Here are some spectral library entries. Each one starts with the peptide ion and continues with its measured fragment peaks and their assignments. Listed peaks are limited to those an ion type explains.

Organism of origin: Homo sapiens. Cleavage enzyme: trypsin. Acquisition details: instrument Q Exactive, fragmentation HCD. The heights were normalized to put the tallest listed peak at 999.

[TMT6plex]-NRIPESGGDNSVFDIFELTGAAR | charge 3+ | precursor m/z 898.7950
120.0812=212 "immonium F";158.0927=87 "y1-NH3";175.1193=286 "y1";230.1707=139 "intact tag";250.6608=95 "b2++"
277.1187=128 "int. FE";374.2151=152 "y4";420.2506=127 "b5++";475.2629=217 "y5";483.2887=139 "b2-NH3"
500.3146=151 "b2";578.3021=999 "b9++";588.3472=326 "y6";596.3726=327 "b3-NH3";613.3998=98 "b3"
626.8116=91 "b10-NH3++";635.3240=483 "b10++";669.8347=309 "b11-H2O++";678.8394=559 "b11++";717.3907=349 "y7"
728.3737=189 "b12++";801.9081=105 "b13++";850.9119=100 "b14-NH3++";859.4215=587 "b14++";864.4588=601 "y8"
977.5427=503 "y9";1092.5697=412 "y10";1155.5972=128 "b9";1239.6377=549 "y11";1269.6346=99 "b10"
1338.7018=131 "y12";1539.7825=93 "y14"
Estimated confidence: high, 99%

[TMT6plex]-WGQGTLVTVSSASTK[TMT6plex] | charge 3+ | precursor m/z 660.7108
173.1288=190 "int. VT-CO";183.1133=123 "int. VT-H2O";201.1240=145 "int. VT";230.1705=445 "intact tag";376.2765=593 "y1"
416.2504=102 "b1";473.2723=89 "b2";477.3242=398 "y2";564.3563=819 "y3";601.3312=215 "b3"
635.3934=361 "y4";658.3517=208 "b4";722.4262=308 "y5";731.4042=146 "a5";741.3897=412 "b5-H2O"
759.3999=999 "b5";809.4586=528 "y6";844.4902=183 "a6";854.4777=113 "b6-H2O";872.4843=971 "b6"
908.5276=98 "y7";971.5525=386 "b7";1009.5728=82 "y8";1054.5903=411 "b8-H2O";1072.5990=189 "b8"
Estimated confidence: high, 99%